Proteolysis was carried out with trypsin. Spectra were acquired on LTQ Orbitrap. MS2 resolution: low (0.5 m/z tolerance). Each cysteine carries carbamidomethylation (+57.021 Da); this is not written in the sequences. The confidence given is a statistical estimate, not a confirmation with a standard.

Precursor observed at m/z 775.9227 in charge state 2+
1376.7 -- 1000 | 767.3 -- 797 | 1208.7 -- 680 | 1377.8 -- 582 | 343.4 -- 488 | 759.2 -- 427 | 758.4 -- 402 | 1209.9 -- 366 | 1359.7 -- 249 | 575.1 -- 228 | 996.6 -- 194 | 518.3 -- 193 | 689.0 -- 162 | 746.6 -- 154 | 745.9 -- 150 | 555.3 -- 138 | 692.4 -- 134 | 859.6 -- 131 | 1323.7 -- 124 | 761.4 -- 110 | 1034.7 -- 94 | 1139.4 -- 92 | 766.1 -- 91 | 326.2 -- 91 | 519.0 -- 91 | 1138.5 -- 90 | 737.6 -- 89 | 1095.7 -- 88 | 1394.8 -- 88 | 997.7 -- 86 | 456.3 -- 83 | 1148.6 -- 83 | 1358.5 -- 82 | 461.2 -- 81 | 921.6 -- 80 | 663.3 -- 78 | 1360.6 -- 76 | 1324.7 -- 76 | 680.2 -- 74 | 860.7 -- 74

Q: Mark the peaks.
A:
859.6,y8
996.6,y9 +H
1095.7,y10 +V
1208.7,y11 +L
1323.7,y12 +D
1394.8,y13 +A
343.4,b3 +RAD
456.3,b4 +L
555.3,b5 +V
692.4,b6 +H
921.6,b9 +SAA
461.2,b9(2+)
518.3,b10(2+) +N
1148.6,b11 +L
575.1,b11(2+)
1376.7,b13 +LD
326.2,b3-NH3
761.4,b7-H2O
1359.7,b13-NH3
689.0,b13(2+) or y13-H2O(2+)
767.3,prec-H2O(2+)
860.7,y8 13C
997.7,y9 13C
1209.9,y11 13C
1324.7,y12 13C
1360.6,b13-NH3 13C
1377.8,b13 13C

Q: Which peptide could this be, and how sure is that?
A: RADLVHSAANLLDR - 0.99